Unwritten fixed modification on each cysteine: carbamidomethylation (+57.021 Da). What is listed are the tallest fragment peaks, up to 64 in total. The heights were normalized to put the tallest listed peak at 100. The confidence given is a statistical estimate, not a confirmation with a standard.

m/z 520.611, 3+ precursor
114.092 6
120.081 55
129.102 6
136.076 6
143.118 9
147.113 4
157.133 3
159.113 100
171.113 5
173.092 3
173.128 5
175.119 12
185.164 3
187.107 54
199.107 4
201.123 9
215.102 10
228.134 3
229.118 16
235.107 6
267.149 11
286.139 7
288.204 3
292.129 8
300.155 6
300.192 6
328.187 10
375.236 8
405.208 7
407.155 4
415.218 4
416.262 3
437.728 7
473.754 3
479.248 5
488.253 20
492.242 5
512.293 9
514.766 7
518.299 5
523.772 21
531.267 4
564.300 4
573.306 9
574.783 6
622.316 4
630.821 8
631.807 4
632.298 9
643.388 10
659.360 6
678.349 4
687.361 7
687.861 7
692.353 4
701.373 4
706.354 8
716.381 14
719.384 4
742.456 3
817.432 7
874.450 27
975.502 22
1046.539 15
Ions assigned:
m/z 159.11: a2
m/z 120.08: Imm-F
m/z 187.11: b2
m/z 874.45: y8
m/z 975.50: y9
m/z 523.77: y10^2+
m/z 488.25: y9^2+
m/z 229.12: int. LD
m/z 1046.54: y10
m/z 716.38: y6
m/z 175.12: y1
m/z 215.10: int. DV
m/z 328.19: int. VLD
m/z 512.29: y4
m/z 573.31: y11^2+
m/z 143.12: int. VA-CO
m/z 201.12: int. SI
m/z 375.24: y3
m/z 630.82: y12^2+
m/z 437.73: y8^2+
m/z 286.14: int. DVA
m/z 687.86: y13^2+ M+1
m/z 514.77: y10-H2O^2+
m/z 687.36: y13^2+
m/z 817.43: y7
m/z 300.19: b3
m/z 659.36: y5
m/z 479.25: y9-H2O^2+
m/z 173.13: int. SI-CO
m/z 171.11: int. VA
m/z 564.30: y11-H2O^2+
m/z 415.22: b4
m/z 678.35: y13-H2O^2+
m/z 173.09: int. AT
m/z 288.20: y2
Candidates:
1. SVLDVATGTGFHSIR (confidence 0.99)
Modifications: none
Molecular formula: C68H110N20O22
Calculated mass: 1558.8104 Da
Explained intensity: 77%
Precursor neutral mass: 1558.811 Da
Order taken from the database: S1-V2

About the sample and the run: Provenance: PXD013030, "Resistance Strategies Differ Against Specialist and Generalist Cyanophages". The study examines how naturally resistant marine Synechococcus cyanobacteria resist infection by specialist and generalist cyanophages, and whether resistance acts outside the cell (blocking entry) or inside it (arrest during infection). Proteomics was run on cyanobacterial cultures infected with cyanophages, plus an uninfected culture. Conditions of this sample: organism: Synechococcus; treatment: cyanophage infection. Enzyme: trypsin. Spectra were acquired by HCD fragmentation; the instrument was Q Exactive.